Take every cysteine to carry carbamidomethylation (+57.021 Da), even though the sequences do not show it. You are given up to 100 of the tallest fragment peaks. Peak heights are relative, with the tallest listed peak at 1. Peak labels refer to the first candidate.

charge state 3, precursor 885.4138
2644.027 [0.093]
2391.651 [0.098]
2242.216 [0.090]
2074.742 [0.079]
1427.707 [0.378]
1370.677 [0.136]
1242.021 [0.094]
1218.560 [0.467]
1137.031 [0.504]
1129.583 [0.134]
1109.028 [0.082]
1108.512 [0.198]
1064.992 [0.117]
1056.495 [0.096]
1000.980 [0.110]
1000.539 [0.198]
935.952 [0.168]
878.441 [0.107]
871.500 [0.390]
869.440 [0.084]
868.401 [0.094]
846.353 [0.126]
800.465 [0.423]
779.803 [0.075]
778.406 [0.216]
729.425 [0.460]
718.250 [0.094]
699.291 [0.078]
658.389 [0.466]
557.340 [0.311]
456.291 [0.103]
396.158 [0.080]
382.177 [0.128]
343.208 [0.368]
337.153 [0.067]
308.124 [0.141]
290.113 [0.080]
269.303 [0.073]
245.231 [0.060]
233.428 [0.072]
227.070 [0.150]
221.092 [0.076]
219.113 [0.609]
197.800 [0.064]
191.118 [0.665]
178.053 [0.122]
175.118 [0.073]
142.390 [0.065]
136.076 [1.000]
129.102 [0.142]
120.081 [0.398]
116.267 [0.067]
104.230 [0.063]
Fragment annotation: 175.118 is y1; 343.208 is y3; 456.291 is y4; 557.340 is y5; 658.389 is y6; 729.425 is y7; 800.465 is y8; 871.500 is y9; 1000.539 is y10; 1129.583 is y11; 1370.677 is y14; 1427.707 is y15; 778.406 is y16²⁺; 878.441 is y18²⁺; 935.952 is y19²⁺; 1064.992 is y21²⁺; 1108.512 is y22²⁺; 1137.031 is y23²⁺; 1218.560 is y24²⁺; 219.113 is b2; 382.177 is b3; 869.440 is y18-H2O²⁺; 1056.495 is y21-NH3²⁺; 191.118 is a2; 221.092 is int YG; 290.113 is int YGS-H2O; 308.124 is int YGS; 120.081 is imm F; 136.076 is imm Y
Peptide matches:
1. AFYGSEEDEAKGPGSEEAAATTLPAR: 99%
Mods: none; Molecular formula: C113H172N30O44; Matched intensity: 80%; Observed mass: 2653.220 Da; Residues the ladder does not order: A1-F2, E9-A10, P13-S15, P24-A25

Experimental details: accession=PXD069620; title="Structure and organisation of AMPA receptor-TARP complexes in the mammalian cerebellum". Taxonomy: Sus scrofa domesticus. Sample conditions: material: cerebellar synaptosome AMPA receptor complexes; treatment: GluA4 nanobody (Nb74) pull-down. enzyme=trypsin. Fragmentation: HCD; instrument: Q Exactive Plus.